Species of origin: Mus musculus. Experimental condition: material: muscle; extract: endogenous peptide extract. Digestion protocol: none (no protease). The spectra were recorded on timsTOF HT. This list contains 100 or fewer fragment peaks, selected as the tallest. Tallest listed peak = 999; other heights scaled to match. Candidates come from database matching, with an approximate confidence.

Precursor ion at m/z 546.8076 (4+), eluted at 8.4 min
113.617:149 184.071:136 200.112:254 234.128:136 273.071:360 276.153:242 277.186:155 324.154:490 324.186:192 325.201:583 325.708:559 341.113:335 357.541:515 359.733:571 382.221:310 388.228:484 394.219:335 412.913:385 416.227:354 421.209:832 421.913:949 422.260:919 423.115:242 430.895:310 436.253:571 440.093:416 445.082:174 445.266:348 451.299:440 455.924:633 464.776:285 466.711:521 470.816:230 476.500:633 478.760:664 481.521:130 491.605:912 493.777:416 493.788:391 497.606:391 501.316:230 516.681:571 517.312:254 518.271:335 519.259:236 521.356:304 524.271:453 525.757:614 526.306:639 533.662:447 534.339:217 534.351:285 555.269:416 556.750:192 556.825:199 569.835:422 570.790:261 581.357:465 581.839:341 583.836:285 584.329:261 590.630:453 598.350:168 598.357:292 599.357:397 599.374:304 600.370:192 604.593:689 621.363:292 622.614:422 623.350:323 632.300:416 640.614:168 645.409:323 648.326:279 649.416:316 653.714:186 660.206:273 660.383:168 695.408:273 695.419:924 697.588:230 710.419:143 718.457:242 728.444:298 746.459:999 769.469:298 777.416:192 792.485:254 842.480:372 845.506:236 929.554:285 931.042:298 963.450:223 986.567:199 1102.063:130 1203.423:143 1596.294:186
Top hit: PEPPPEPPKKTPPPPPPKKE (good)
Elemental formula: C103H162N24O28 | Mass error: +1.0 ppm | Matched intensity: 15% | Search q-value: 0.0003 | From protein: Ryanodine receptor 1 (Ryr1, E9PZQ0) | Position in protein: 4509-4528 | Precursor neutral mass: 2183.201 Da | Order not fixed by the main ion series: P1-P3, P7-T11, P16-K18, K19-E20
Fragment matches:
mz,ion
276.153,y_2
324.154,b_3
388.228,y_7-NH3^2
421.209,b_4
436.253,y_8-H2O^2
445.266,y_8^2
493.788,y_9^2
518.271,b_5
598.357,y_5
599.357,y_11-H2O^2
695.408,y_6
769.469,y_14^2
931.042,y_17^2
986.567,y_9